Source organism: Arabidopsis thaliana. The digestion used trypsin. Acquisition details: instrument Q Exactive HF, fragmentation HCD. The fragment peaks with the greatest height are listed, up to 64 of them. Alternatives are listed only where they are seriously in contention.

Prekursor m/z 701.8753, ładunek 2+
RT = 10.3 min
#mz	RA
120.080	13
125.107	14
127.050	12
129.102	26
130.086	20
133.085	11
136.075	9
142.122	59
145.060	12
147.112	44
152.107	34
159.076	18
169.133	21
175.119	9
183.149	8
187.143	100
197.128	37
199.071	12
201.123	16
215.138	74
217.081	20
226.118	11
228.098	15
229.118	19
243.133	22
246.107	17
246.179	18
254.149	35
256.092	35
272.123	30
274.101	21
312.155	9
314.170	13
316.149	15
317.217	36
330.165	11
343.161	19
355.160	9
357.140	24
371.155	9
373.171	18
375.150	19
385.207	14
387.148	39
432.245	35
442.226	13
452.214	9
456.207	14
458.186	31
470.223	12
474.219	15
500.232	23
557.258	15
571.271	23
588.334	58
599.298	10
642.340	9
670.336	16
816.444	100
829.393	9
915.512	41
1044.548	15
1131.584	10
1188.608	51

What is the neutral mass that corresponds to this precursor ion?
Using (m/z − 1.00728) × 2, the mass is 1401.736 Da.

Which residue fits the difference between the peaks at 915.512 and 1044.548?
The peaks are 129.036 apart, matching glutamate (E) with residue mass 129.043.

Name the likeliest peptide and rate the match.
LTGSEVLDK[Formyl]DAVK (highly likely)

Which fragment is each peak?
int GS-H2O = 127.05 | y1-H2O = 129.10 | y1-NH3 = 130.09 | int GS = 145.06 | y1 = 147.11 | int TG = 159.08 | a2 = 187.14 | b2-H2O = 197.13 | int SE-H2O = 199.07 | int EV-CO = 201.12 | b2 = 215.14 | int SE = 217.08 | int TGS-H2O = 228.10 | int EV = 229.12 | int TGS = 246.11 | y2 = 246.18 | b3-H2O = 254.15 | int GSE-H2O = 256.09 | int DK[Formyl] = 272.12 | int GSE = 274.10 | int SEV = 316.15 | y3 = 317.22 | int K[Formyl]DA = 343.16 | int GSEV = 373.17 | int TGSE = 375.15 | int LDK[Formyl] = 385.21 | int DK[Formyl]D = 387.15 | y4 = 432.25 | int K[Formyl]DAV = 442.23 | int DK[Formyl]DA = 458.19 | b5-H2O = 470.22 | int LDK[Formyl]D = 500.23 | y5 = 588.33 | y7 = 816.44 | y8 = 915.51 | y9 = 1044.55 | y10 = 1131.58 | y11 = 1188.61